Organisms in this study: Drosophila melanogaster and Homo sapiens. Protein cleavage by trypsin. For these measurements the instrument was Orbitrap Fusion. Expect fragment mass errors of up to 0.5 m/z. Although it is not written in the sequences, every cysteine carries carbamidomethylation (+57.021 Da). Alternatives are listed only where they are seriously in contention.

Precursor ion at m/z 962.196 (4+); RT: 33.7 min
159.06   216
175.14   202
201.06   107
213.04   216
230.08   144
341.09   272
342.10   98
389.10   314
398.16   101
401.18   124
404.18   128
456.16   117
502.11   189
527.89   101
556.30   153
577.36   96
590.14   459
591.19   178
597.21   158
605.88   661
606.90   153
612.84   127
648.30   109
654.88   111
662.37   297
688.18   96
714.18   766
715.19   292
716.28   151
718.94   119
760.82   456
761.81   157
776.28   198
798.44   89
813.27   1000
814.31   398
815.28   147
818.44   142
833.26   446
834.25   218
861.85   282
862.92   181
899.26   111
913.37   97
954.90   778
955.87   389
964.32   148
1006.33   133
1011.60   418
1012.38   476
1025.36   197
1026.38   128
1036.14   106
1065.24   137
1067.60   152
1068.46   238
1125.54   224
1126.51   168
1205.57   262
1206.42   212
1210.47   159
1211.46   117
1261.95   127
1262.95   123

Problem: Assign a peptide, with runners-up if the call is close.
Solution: {"IMRPTDVPDQGLLCDLLWSDPDKDTMGWGENDR": 0.99}

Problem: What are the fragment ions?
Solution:
ion	m/z
imm(W)	159.06
y1	175.14
b3^2	201.06
y6^2	389.10
b3	401.18
y3	404.18
b10^2	577.36
y5	590.14
y5 iso1	591.19
b11^2	605.88
y11^2	654.88
b12^2	662.37
b6	714.18
b6 iso1	715.19
b13^2	718.94
y13^2	760.82
y6	776.28
b7	813.27
b7 iso1	814.31
y14^2	818.44
y7	833.26
y7 iso1	834.25
y15^2	861.85
b16^2	913.37
y16^2	954.90
y8	964.32
y17^2	1011.60
b9	1025.36
b9 iso1	1026.38
y9	1065.24
y19^2 or a10	1125.54
y20^2	1205.57
b11	1210.47
b11 iso1	1211.46
y21^2	1261.95

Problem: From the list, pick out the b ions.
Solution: b3, b6, b7, b9, b10, b11, b12, b13 and b16.